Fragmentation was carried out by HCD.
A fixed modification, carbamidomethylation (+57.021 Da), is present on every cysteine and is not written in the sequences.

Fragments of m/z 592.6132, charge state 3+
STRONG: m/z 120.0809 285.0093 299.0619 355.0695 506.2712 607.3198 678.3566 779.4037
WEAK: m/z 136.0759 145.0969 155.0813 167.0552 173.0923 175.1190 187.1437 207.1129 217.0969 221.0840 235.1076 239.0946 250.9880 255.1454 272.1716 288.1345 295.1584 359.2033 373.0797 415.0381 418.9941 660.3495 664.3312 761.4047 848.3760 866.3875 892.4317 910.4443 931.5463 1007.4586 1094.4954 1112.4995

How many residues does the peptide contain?
A total of 17 residues.

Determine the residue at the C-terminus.
That is arginine (R).

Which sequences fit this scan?
FSASTGLSDMTATFSPR
Assignment confidence: near certain, 99%
Could also be: -

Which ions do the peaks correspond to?
175.1190 y1 +R, 272.1716 y2 +P, 359.2033 y3 +S, 506.2712 y4 +F, 607.3198 y5 +T, 678.3566 y6 +A, 779.4037 y7 +T, 910.4443 y8 +M, 1112.4995 y10 +SD, 235.1076 b2 +FS, 664.3312 b7, 866.3875 b9 +SD, 255.1454 y2-NH3, 295.1584 y5-H2O(2+), 660.3495 y6-H2O, 892.4317 y8-H2O, 1007.4586 y9-H2O, 1094.4954 y10-H2O, 217.0969 b2-H2O, 288.1345 b3-H2O, 848.3760 b9-H2O, 207.1129 a2, 145.0969 internal TA-CO, 155.0813 internal TA-H2O, 173.0923 internal TA, 120.0809 Imm-F

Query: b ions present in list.
b2, b7 and b9.

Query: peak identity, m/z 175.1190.
m/z 175.1190 is assigned as y1, that is, the last residue (R), charge 1+.

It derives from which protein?
Early growth response protein 1 (EGR1, P18146), residues 522 to 538.